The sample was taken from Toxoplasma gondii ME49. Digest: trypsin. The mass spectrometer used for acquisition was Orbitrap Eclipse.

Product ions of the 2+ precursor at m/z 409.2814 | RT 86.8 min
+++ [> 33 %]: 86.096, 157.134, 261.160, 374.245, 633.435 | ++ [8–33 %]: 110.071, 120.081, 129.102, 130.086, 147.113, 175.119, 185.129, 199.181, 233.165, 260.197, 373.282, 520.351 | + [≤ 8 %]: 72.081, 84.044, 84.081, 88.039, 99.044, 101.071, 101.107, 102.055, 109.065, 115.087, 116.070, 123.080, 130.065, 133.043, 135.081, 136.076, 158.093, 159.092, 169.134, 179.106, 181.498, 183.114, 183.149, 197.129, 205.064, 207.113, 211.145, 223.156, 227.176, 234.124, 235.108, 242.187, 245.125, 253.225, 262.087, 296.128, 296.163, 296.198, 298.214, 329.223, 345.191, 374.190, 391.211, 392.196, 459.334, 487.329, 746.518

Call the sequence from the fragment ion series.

The precursor at m/z 409.2814 with charge 2+ has a neutral mass of 816.548 Da.

Starting from water plus a proton (19.018), the y series reads from the C-terminus:
y1 147.113: +128.095 = K
y2 260.197: +113.084 = L/I
y3 373.282: +113.085 = L/I
y4 520.351: +147.069 = F
y5 633.435: +113.084 = L/I
y6 746.518: +113.083 = L/I
Difference between MH+ and the last y ion: 71.04 = A

b series read N-terminus first; origin at a proton (1.007):
b2 185.129: +184.122 = tentatively A + L/I, order unknown
b3 298.214: +113.085 = L/I

Peptide match ALLFLLK; calc. mass 816.547 Da. The steps do not tell L from I, so the letters chosen there are not shown by the ladders.

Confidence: 98%
Fragment ions: 84.081 -> immonium K-NH3 | 86.096 -> immonium L/I | 101.107 -> immonium K | 120.081 -> immonium F | 129.102 -> y1-H2O+ | 130.086 -> y1-NH3+ | 147.113 -> y1+ | 157.134 -> a2+ | 185.129 -> b2+ | 199.181 -> int LL-CO | 227.176 -> int LL | 233.165 -> int LF-CO | 242.187 -> y2-H2O+ | 260.197 -> y2+ | 261.160 -> int LF | 298.214 -> b3+ | 373.282 -> y3+ | 374.245 -> int LLF | 487.329 -> int LLFL | 520.351 -> y4+ | 633.435 -> y5+ | 746.518 -> y6+